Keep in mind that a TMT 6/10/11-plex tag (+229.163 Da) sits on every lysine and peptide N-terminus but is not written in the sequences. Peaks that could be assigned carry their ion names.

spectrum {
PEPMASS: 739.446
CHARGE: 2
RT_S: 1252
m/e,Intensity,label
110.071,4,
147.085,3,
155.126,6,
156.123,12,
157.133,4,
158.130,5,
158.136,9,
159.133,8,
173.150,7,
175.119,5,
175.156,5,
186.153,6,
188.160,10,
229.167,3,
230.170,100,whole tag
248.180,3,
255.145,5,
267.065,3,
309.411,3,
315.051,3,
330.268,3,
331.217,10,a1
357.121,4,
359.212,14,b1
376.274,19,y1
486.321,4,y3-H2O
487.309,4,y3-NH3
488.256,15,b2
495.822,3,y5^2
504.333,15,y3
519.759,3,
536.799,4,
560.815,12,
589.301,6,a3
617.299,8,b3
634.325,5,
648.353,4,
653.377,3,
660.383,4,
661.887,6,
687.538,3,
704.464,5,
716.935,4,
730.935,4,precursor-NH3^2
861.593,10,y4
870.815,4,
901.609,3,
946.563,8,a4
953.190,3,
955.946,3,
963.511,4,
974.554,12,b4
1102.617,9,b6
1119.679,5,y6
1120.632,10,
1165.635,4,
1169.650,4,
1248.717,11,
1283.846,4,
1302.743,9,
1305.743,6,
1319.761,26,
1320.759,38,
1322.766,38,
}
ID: EEEKAGK - 95%
Elemental formula: C56[13C]12H115N12[15N]3O20
Backbone bonds with an ion: 5 of 6
Protein: Envelope-like protein (KIW84_021148, A0A9D4Y7H4)
Protein positions: 297-303
Species: Pisum sativum
Order not fixed by the main ion series: A5-G6

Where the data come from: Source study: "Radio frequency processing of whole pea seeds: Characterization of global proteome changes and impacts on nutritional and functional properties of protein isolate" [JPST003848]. Sampled organism(s): Lathyrus oleraceus subsp. oleraceus. Recorded for this sample: material: seed protein isolate. The peptides come from proteins digested with trypsin. Precursors were fragmented using HCD; instrument: Q Exactive.